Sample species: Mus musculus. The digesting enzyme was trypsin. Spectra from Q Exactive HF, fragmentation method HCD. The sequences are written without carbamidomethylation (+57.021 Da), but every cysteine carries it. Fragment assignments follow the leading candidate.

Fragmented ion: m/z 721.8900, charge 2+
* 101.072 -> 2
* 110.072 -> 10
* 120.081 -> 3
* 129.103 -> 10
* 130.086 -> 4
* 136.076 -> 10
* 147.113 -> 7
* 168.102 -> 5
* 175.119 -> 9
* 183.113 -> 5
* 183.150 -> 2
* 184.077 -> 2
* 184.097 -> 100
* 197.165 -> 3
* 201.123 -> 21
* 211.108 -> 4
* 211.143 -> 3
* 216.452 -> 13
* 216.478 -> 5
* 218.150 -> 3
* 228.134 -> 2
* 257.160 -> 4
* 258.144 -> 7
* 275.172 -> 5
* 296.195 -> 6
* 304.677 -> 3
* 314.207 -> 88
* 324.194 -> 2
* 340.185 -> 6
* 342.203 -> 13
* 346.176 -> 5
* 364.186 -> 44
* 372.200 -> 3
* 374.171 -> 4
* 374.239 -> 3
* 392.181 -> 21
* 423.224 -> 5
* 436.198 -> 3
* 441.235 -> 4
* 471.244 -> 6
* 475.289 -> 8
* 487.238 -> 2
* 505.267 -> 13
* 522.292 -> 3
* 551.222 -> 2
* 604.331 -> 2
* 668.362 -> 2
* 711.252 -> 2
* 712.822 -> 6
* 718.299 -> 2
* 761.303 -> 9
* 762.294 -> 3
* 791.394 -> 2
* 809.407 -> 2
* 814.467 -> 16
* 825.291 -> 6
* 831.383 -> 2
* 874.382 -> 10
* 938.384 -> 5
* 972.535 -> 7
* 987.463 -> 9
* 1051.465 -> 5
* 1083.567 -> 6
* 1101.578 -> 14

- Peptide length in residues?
  Residue count: 12.

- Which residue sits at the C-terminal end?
  K, lysine.

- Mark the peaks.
  y1 +K 147.11; y2 +Q 275.17; y3 +V 374.24; y4 +T 475.29; y5 +E 604.33; y7 +PL 814.47; y9 +GT 972.54; y10 +E 1101.58; b2 +K[Succinyl]I 342.20; b3 +E 471.24; y1-18 129.10; y1-17 130.09; y2-18 257.16; y2-17 258.14; y10-18 1083.57; b2-18 324.19; a1 201.12; a2 314.21; internal PLE 340.19; internal TPLE 441.24; internal PLETVQ 668.36; imm Q 101.07

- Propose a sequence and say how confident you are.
  #1 K[Succinyl]IEGTPLETVQK (fairly confident, 90%)

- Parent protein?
  NADH dehydrogenase [ubiquinone] 1 beta subcomplex subunit 3 (Ndufb3, Q9CQZ6), residues 29 to 40.

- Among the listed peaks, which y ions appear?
  y1, y2, y3, y4, y5, y7, y9 and y10.